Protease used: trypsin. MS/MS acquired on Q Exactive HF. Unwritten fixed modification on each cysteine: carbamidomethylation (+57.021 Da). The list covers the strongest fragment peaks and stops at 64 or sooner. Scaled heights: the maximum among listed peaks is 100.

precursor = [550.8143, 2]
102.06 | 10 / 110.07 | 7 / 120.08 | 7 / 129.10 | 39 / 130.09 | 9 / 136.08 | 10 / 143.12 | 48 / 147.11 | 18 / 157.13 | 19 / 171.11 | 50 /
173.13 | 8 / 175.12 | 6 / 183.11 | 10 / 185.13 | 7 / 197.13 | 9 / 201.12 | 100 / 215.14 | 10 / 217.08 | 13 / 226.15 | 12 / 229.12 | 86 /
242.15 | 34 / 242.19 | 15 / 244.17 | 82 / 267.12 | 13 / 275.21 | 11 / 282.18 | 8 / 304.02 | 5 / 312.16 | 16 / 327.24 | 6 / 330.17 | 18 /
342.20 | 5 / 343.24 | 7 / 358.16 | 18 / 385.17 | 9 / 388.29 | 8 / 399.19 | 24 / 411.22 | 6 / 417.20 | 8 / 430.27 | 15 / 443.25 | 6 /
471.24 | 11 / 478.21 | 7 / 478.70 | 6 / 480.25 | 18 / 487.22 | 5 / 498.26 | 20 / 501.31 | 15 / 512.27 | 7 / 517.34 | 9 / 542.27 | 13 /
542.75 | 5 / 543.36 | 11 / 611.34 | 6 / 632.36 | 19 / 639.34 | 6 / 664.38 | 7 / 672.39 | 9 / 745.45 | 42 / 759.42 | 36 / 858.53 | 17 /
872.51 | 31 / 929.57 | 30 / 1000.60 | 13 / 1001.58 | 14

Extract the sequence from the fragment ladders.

Precursor (2+) at m/z 550.8143: neutral mass 1099.614 Da.

y ladder, starting at 19.018 for water plus a proton, read from the C-terminus:
y1 147.11: +128.09 = K
y2 244.17: +97.06 = P
y3 343.24: +99.07 = V
y4 430.27: +87.03 = S
y6 672.39: +242.12 = possibly E + L/I, or K + N, or N + Q (order not shown)
y7 759.42: +87.03 = S
y8 872.51: +113.09 = L/I
From the last y ion to the whole peptide (MH+): 228.11 = possibly D + L/I, or E + V, or M + P (order not shown)

b series read N-terminus first; origin at a proton (1.007):
b2 229.12: +228.11 = possibly D + L/I, or E + V, or M + P (order not shown)
b3 342.20: +113.08 = L/I

Result: [228.11]LS[242.12]SVPK, incomplete where a mass is shown. Any L could be I.

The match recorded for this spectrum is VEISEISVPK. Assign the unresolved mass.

228.11 Da is VE, whose residues add up to 228.111.
242.12 Da is EI, whose residues add up to 242.127.
Total: 1099.612 Da calculated, 1099.614 Da from the precursor.

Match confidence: 0.99
Interpreted peaks: y1 +K 147.11, y2 +P 244.17, y3 +V 343.24, y4 +S 430.27, y6 +EI 672.39, y7 +S 759.42, y8 +I 872.51, b2 +VE 229.12, b3 +I 342.20, y1-H2O 129.10, y1-NH3 130.09, y2-H2O 226.15, b4-H2O 411.22, a2 201.12, int. EIS-H2O 312.16, int. EIS 330.17, int. SEIS 417.20, int. ISEI 443.25, Imm-E 102.06